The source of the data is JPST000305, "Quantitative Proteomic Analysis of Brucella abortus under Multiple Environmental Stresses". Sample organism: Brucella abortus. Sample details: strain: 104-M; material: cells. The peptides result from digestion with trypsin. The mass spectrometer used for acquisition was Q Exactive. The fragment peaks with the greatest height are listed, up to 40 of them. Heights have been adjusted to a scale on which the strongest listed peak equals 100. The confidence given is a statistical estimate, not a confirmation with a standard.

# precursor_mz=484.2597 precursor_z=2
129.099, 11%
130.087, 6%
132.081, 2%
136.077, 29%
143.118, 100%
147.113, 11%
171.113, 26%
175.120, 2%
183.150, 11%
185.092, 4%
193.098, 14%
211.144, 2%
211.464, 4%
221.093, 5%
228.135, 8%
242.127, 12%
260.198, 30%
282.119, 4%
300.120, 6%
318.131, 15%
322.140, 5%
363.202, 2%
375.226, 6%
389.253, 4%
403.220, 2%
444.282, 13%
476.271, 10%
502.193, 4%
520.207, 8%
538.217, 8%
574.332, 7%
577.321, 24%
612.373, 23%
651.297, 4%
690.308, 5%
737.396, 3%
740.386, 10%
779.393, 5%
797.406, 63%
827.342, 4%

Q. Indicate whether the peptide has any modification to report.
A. Nope.

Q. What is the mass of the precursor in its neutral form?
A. First m/z − 1.00728, then × 2: 966.505 Da.

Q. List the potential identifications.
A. GLGYTTDIK
Assignment confidence: 0.99
Lower-ranked matches: none in contention

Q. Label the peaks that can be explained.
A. 143.118: a2; 797.406: y7; 260.198: y2; 136.077: immonium Y; 171.113: b2; 577.321: y5; 318.131: internal TTD; 193.098: internal GY-28; 147.113: y1; 476.271: y4; 740.386: y6; 228.135: b3; 130.087: y1-17; 300.120: internal TTD-18; 375.226: y3; 322.140: internal GYT; 221.093: internal GY; 690.308: b7-18; 779.393: y7-18